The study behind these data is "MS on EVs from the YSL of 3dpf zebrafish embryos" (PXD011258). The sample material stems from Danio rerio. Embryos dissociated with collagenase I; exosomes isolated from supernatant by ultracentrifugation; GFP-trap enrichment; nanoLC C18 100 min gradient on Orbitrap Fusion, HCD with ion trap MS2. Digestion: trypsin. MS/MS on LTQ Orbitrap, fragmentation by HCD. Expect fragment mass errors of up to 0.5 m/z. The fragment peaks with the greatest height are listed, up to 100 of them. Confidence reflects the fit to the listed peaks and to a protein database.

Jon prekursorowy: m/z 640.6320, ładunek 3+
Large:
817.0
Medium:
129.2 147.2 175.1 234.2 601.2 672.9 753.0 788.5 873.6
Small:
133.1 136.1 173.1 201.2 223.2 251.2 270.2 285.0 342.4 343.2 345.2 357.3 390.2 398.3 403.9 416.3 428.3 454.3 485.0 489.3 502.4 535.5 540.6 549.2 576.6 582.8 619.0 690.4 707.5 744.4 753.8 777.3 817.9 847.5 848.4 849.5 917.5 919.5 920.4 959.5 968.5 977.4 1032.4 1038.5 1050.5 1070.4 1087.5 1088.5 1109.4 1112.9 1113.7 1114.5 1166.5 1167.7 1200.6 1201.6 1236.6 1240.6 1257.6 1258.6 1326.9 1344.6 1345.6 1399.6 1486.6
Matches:
1) SSLGAC[Carbamidomethyl]SGLQDKDFGYSK	high
Modified residues: carbamidomethylation on C6; Elemental formula: C81H126N22O30S; Bond coverage: 12 of 17; Neutral mass: 1918.874 Da; Order taken from the database: D11-F14, G15-Y16
Fragment ions:
y15^2+: 817.0
y13^2+: 753.0
y14^2+: 788.5
y16^2+: 873.6
y1: 147.2
b2: 175.1
y10^2+ or y5: 601.2
y12^2+: 672.9
y2: 234.2
y1-H2O: 129.2
b3-H2O: 270.2
y9: 1087.5
y8: 959.5
b5-H2O: 398.3
y12: 1344.6
y4: 454.3
immonium Y: 136.1
y11: 1257.6
b4: 345.2
y9 13C: 1088.5
b5: 416.3
y10: 1200.6
y12 13C: 1345.6
y10 13C: 1201.6